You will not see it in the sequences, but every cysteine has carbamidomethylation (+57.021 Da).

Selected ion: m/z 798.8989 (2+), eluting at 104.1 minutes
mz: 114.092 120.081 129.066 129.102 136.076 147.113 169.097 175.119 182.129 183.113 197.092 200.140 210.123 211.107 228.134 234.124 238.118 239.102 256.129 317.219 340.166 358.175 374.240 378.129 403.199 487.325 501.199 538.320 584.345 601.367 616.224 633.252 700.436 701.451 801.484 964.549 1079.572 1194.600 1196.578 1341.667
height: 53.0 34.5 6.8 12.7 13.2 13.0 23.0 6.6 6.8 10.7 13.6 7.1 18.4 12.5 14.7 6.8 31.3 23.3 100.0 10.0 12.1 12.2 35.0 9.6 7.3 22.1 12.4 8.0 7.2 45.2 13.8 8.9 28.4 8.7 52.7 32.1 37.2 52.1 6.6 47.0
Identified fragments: none
Top hit: not identified

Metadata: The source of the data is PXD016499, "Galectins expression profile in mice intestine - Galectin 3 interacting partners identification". The origin of the sample is Mus musculus. Experimental condition: strain: C57BL/6; material: jejunum enterocytes. Digestion of the proteins employed trypsin. MS2 fragmentation method: HCD.